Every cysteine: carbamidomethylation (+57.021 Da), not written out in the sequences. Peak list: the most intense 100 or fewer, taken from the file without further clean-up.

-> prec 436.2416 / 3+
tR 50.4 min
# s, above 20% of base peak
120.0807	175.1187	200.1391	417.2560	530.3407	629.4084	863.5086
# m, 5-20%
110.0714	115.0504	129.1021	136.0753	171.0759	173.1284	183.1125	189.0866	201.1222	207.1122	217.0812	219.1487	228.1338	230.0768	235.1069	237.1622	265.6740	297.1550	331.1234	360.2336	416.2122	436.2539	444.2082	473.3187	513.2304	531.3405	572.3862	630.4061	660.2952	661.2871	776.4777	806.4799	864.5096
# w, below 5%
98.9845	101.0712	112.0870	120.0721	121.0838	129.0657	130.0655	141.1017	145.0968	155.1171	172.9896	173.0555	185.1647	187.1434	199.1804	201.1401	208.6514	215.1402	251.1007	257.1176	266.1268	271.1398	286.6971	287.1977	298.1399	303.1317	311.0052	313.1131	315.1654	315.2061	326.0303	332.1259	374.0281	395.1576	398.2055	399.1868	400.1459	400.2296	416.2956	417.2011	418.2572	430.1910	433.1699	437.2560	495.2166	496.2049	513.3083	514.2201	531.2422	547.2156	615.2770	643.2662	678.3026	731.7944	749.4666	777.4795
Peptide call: TDNISFVLK(gg)R
Estimated probability: 99%
Close rivals: none
PTMs: a diglycine remnant of ubiquitin on K9
Molecular formula: C57H95N17O18
Matched intensity: 74%
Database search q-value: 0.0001
Organism: Mus musculus
Precursor neutral mass: 1305.703 Da
Order taken from the database: T1-D2
Marked peaks: 175.12 -> y(1) | 417.26 -> y(2) | 530.34 -> y(3) | 265.67 -> y(3)^2 | 629.41 -> y(4) | 315.21 -> y(4)^2 | 776.48 -> y(5) | 863.51 -> y(6) | 217.08 -> b(2) | 331.12 -> b(3) | 444.21 -> b(4) | 531.24 -> b(5) | 678.30 -> b(6) | 400.23 -> y(2)-17 | 513.31 -> y(3)-17 | 313.11 -> b(3)-18 | 513.23 -> b(5)-18 | 660.30 -> b(6)-18 | 661.29 -> b(6)-17 | 189.09 -> a(2) | 303.13 -> a(3) | 416.21 -> a(4) | 173.13 -> int. IS-28 | 183.11 -> int. IS-18 | 200.14 -> int. NI-28 | 201.12 -> int. IS | 207.11 -> int. SF-28 | 228.13 -> int. NI | 230.08 -> int. DN | 235.11 -> int. SF | 297.16 -> int. NIS-18 | 315.17 -> int. NIS | 430.19 -> int. DNIS | 112.09 -> immonium R-17 | 120.08 -> immonium F | 121.08 -> immonium F 13C | 201.14 -> int. NI-28 13C | 332.13 -> b(3) 13C | 418.26 -> y(2) 13C | 531.34 -> y(3) 13C | 630.41 -> y(4) 13C | 777.48 -> y(5) 13C | 864.51 -> y(6) 13C

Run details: Organism: Mus musculus. Sample details: material: macrophages; treatment: vehicle (PBS); extract: K-ε-GG ubiquitin remnant peptide enrichment. Digestion was done with trypsin. Acquired on Q Exactive with HCD.